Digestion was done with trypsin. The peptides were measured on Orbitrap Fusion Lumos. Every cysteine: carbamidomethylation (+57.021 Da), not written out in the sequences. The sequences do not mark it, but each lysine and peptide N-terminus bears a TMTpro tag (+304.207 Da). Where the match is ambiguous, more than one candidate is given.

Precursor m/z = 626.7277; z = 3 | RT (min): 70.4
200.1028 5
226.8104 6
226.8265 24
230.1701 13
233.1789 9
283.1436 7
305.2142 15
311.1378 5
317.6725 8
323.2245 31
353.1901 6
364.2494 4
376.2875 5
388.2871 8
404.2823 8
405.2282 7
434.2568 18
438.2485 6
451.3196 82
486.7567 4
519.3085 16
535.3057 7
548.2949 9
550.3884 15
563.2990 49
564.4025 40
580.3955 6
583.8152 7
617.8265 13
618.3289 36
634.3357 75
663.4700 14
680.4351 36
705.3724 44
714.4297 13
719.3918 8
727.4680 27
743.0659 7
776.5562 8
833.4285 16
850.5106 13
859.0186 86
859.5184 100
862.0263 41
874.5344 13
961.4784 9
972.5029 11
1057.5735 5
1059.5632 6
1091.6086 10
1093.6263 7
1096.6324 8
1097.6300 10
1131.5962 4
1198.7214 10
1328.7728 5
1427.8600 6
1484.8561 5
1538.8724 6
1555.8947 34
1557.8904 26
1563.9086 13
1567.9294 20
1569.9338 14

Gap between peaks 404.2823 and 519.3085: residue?
Spacing 115.0262 -> aspartate (D), residue mass 115.0269.

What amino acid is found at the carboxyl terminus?
K, lysine.

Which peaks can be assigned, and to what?
451.3196 (y1 +K), 550.3884 (y2 +V), 663.4700 (y3 +L), 776.5562 (y4 +L), 580.3955 (y7²⁺ +RNL), 680.4351 (y9²⁺ +AE), 404.2823 (b1 +V), 519.3085 (b2 +D), 719.3918 (b4 +AE), 438.2485 (b5²⁺ +R), 1328.7728 (b9), 1427.8600 (b10 +V), 714.4297 (b10²⁺), 972.5029 (b6-NH3), 486.7567 (b6-NH3²⁺), 376.2875 (a1), 305.2142 (whole tag)

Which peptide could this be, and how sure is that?
1) VDAERNLLLVK - high

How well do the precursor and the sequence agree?
With a calculated m/z of 626.7271, the error comes to +0.9 ppm.

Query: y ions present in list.
y1, y2, y3, y4, y7 and y9.

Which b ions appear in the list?
b1, b2, b4, b5, b9 and b10.

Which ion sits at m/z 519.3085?
Peak at m/z 519.3085, assigned b2: the first 2 residues (VD), charge 1+.